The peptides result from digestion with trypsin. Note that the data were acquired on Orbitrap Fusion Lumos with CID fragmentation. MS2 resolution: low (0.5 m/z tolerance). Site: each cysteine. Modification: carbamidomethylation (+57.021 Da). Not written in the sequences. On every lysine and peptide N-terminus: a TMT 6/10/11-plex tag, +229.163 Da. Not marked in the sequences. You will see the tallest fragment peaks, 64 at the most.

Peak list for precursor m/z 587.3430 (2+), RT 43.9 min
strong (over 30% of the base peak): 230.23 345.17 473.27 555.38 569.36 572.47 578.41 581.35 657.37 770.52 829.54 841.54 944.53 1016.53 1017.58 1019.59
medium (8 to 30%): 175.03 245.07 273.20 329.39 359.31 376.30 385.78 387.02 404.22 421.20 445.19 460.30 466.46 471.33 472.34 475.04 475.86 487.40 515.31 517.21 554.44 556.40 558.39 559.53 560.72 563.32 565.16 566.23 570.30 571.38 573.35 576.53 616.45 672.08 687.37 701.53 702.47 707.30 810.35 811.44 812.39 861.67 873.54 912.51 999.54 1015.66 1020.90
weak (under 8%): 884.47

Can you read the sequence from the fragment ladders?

The 2+ precursor ion, m/z 587.3430, has neutral mass 1172.671 Da.

Series: y; read from: C-terminus; start: water plus a proton (19.018):
y1 175.03: +156.01 = R
y? 404.22: +229.19 = possibly D + N, or Q + T (order not shown)
y? 517.21: +112.99 = L/I
y? 701.53: +184.32 = possibly A + L/I, or P + S (order not shown)
y? 829.54: +128.01 = Q
MH+ minus the last y ion: 344.14 = D with the terminal +229.16

b series from the N-terminal end, starting value H+ (1.007):
b1 345.17: +344.16 = D with the terminal +229.16
b2 473.27: +128.10 = Q
b4 657.37: +184.10 = possibly A + L/I, or P + S (order not shown)
b5 770.52: +113.15 = L/I
b6 841.54: +71.02 = A
b7 912.51: +70.97 = A
b8 999.54: +87.03 = S
Final b -> MH+ less water: 156.13 = R

That gives DQ{184.10}LAASR; these steps do not settle the rest. L stands for leucine or isoleucine, which have the same mass.

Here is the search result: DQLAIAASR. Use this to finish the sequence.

184.10 Da is LA, whose residues add up to 184.121.
The peptide's calculated mass is 1172.672 Da.

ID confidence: 99%
Assignments: 175.03 y(1), 345.17 b(1), 404.22 y(4), 445.19 a(2), 473.27 b(2), 517.21 y(5), 558.39 a(3), 569.36 b(3)-NH3, 578.41 precursor-H2O++, 657.37 b(4), 701.53 y(7), 770.52 b(5), 829.54 y(8), 841.54 b(6), 884.47 a(7), 912.51 b(7), 999.54 b(8)